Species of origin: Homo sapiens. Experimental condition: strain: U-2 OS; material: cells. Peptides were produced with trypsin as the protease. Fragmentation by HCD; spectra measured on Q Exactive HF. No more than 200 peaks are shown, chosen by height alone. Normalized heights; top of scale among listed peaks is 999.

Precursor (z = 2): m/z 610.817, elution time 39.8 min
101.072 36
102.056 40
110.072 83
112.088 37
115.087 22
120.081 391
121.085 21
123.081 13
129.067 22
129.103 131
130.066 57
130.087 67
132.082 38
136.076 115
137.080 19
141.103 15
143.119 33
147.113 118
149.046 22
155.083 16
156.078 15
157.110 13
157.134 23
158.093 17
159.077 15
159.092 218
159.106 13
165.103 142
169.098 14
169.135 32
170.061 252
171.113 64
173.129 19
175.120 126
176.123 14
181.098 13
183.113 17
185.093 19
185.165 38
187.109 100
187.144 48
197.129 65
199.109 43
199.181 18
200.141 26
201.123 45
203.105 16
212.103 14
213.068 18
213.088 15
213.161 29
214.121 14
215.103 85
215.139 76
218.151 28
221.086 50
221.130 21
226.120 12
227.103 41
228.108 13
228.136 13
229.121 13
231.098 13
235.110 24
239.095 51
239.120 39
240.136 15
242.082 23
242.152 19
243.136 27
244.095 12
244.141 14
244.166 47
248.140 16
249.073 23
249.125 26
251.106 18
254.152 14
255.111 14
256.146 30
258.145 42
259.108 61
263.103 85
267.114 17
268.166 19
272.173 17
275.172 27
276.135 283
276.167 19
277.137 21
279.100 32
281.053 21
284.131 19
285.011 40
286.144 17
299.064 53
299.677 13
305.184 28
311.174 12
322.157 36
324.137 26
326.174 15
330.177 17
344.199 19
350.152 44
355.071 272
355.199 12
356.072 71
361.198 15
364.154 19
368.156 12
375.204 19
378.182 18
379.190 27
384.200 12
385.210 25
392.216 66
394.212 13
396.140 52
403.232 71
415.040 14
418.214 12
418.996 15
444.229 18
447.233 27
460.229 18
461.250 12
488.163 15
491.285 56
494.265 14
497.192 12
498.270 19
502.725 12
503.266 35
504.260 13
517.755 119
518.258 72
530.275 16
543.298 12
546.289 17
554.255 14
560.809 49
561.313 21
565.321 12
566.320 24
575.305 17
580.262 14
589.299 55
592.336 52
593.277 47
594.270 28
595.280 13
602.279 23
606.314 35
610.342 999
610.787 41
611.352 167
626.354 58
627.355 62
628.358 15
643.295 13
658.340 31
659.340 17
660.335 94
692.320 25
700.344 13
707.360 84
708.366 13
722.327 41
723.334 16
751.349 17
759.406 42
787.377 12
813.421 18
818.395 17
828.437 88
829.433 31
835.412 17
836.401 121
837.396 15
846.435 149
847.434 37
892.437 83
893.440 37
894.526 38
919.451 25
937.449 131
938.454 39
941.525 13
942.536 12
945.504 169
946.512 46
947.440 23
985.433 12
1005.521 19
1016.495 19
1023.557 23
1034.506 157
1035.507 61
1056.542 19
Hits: {"FQVSVAADGAQK": "99%"}
Modified residues: none; Formula: C53H85N15O18; Calculated monoisotopic mass: 1219.6197 Da; Backbone bonds with an ion: 8 of 11; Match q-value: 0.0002; Species: Homo sapiens; Measured neutral mass: 1219.619 Da; Stretches of unproven order: F1-Q2, A7-D8, G9-A10
What each peak is:
| m/z | ion |
|---|---|
| 101.072 | immonium Q |
| 120.081 | immonium F |
| 121.085 | immonium F iso1 |
| 129.103 | y1-18 |
| 130.087 | y1-17 |
| 147.113 | y1 |
| 242.152 | internal-VAA |
| 244.095 | internal-ADG |
| 248.140 | a2 |
| 258.145 | y2-17 |
| 259.108 | b2-17 |
| 275.172 | y2 |
| 276.135 | b2 |
| 277.137 | b2 iso1 |
| 286.144 | y6-18^2 |
| 322.157 | y7-17^2 |
| 375.204 | b3 |
| 403.232 | y4 |
| 444.229 | b4-18 |
| 543.298 | b5-18 |
| 589.299 | y6 |
| 660.335 | y7 |
| 759.406 | y8 |
| 846.435 | y9 |
| 847.434 | y9 iso1 |
| 945.504 | y10 |
| 946.512 | y10 iso1 |
| 1056.542 | y11-17 |
Likely interfering peptide: WPTETDVSSAK, 2+, precursor 610.80. Ions: y2 218.151, y3 305.184, y4 392.216, y5 491.285, y6 606.314, y7 707.360, y8 836.401, y9 937.449, y10 1034.506